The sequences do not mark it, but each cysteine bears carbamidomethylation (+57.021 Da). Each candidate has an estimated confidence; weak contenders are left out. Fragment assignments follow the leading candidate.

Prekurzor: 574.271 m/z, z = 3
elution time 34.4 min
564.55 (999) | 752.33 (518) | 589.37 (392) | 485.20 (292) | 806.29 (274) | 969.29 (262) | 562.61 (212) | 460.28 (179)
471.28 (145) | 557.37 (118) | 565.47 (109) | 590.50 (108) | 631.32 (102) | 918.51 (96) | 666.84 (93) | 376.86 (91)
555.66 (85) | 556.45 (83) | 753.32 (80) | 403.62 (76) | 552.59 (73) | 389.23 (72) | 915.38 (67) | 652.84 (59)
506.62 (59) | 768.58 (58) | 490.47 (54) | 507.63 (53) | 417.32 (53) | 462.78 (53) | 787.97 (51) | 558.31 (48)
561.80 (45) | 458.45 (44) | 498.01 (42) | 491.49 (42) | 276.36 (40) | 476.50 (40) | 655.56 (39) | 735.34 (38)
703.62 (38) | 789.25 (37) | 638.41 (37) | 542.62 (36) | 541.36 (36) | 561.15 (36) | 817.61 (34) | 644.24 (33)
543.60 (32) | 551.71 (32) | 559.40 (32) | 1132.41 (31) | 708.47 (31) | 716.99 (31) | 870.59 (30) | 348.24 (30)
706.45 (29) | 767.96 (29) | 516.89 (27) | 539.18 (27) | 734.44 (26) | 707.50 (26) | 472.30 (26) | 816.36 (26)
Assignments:
* 389.23 = y3+
* 460.28 = y4+
* 589.37 = y5+
* 752.33 = y6+
* 376.86 = y6++
* 915.38 = y7+
* 458.45 = y7++
* 652.84 = y10++
* 417.32 = b4+
* 564.55 = b5+
* 806.29 = b7+
* 969.29 = b8+
* 485.20 = b8++
* 1132.41 = b9+
* 631.32 = b10++
* 666.84 = b11++
* 787.97 = b13++
* 734.44 = y6-H2O+
* 735.34 = y6-NH3+
* 565.47 = b5+ M+1
* 590.50 = y5+ M+1
* 753.32 = y6+ M+1
Call: LGFVM[+15.9949]NQYYEAQNK
Conf.: high, 99%
Other possibilities: none
Chemical formula: C77H113N19O24S | Monoisotopic mass: 1719.7927 Da | Share of listed intensity explained: 65% | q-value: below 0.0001 | Stretches of unproven order: L1-V4, N6-Q7, Q12-N13

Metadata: In terms of species, the sample is from Verticillium longisporum. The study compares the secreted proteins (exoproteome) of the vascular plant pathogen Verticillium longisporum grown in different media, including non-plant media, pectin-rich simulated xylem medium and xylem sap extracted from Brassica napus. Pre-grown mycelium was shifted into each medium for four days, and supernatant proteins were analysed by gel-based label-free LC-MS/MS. The sample: strain: Vl43; material: culture supernatant (exoproteome); medium: simulated xylem medium; time: 4 days in test medium after 4 days pre-culture. Digest: trypsin. How were the spectra acquired? On LTQ Orbitrap Velos, using CID. Low-resolution MS/MS; allow 0.5 m/z on fragment masses.